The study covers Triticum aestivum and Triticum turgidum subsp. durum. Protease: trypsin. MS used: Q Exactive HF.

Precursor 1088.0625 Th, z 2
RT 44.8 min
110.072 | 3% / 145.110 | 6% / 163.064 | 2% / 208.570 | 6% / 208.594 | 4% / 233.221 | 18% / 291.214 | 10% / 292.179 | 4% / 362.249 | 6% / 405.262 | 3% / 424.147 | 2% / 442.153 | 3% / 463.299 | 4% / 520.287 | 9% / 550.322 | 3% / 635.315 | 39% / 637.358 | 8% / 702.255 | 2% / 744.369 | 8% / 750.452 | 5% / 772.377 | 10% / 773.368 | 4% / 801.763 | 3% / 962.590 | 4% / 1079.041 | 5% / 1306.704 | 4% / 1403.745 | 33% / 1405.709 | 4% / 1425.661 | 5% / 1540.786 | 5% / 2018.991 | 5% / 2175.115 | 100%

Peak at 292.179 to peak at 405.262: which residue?
Measured gap 113.083 versus residue mass 113.084: a match to leucine or isoleucine (L/I).

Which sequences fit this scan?
[iTRAQ4plex]-FLDDHPGGDDVLLSSTAK[iTRAQ4plex]
Confidence in the match: high
Other contenders: none

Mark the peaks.
2175.12 precursor+, 635.32 b4+, 1403.75 y13+, 291.21 y1+, 772.38 b5+, 520.29 b3+, 637.36 y5+, 362.25 y2+, 145.11 cleaved tag, 750.45 y6+, 1079.04 precursor-H2O++, 1425.66 b12+, 1540.79 y14+, 1306.70 y12+, 463.30 y3+, 292.18 b1+, 962.59 y8+, 442.15 internal-PGGDD, 110.07 immonium H, 405.26 b2+, 550.32 y4+

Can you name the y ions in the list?
y1, y2, y3, y4, y5, y6, y8, y12, y13 and y14.

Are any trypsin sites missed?
No, none.

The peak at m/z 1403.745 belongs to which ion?
What appears at m/z 1403.745 is y13+, namely the last 13 residues (PGGDDVLLSSTAK), charge 1+.